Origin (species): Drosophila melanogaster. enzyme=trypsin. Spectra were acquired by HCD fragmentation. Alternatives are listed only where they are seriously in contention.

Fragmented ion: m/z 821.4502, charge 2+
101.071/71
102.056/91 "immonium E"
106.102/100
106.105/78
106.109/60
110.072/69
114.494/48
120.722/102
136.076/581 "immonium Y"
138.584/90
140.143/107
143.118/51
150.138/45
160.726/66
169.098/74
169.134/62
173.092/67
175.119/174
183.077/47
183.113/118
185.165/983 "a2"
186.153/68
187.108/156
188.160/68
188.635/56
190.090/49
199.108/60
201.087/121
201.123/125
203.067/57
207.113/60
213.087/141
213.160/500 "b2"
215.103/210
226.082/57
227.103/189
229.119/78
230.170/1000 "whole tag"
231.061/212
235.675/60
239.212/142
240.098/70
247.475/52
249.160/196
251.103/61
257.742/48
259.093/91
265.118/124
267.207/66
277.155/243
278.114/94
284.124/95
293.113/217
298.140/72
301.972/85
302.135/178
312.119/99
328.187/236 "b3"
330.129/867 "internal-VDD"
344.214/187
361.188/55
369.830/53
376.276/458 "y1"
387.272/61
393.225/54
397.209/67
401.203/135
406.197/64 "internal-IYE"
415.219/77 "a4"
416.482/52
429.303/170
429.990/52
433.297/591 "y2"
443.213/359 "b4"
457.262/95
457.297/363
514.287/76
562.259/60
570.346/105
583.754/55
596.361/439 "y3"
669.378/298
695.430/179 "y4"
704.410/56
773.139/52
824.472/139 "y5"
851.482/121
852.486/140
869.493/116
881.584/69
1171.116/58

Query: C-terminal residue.
Lysine (K)

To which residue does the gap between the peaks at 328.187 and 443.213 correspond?
The observed gap, 115.026, agrees with the residue mass of aspartate (D), 115.027.

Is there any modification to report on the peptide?
Yes, the peptide has a TMT 6/10/11-plex tag on K12.

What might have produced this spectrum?
LVDDVIYEVYGK(tmt)
Certainty: confident

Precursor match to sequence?
The calculated m/z is 821.4505, so the error is -0.4 ppm.

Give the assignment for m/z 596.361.
The ion observed at m/z 596.361 is y3. It represents the last 3 residues (YGK), charge 1+.